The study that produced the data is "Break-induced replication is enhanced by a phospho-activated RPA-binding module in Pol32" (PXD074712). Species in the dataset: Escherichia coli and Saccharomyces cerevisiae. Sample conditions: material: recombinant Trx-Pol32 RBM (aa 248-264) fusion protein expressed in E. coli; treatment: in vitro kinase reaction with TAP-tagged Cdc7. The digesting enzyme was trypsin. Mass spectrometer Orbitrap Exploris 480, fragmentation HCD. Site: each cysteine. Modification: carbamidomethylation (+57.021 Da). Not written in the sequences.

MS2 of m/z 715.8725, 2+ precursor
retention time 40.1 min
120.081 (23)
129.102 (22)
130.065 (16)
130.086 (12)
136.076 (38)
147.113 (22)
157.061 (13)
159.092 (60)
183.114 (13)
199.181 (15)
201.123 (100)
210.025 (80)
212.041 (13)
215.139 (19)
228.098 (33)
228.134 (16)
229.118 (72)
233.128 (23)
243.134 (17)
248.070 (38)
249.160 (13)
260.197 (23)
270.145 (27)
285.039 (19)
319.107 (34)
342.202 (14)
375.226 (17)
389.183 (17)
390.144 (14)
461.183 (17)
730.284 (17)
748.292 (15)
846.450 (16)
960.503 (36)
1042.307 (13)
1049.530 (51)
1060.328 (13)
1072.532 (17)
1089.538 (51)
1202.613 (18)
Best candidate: DLIENEQTLDLK [near certain]
Modifications: none; Chemical formula: C61H103N15O24; Calculated mass: 1429.7300 Da; Precursor mass error: +0.3 ppm; Explained intensity: 37%; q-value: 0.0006; Species: Escherichia coli; Measured neutral mass: 1429.730 Da; Order not shown by the fragments: D1-L2, E6-L9
Assigned peaks: {"a2": 201.123, "b2": 229.118, "y9": 1089.538, "y8": 960.503, "y2": 260.197, "y1": 147.113, "y1-H2O": 129.102, "y10": 1202.613, "y3": 375.226, "y7": 846.450, "b3": 342.202, "y1-NH3": 130.086}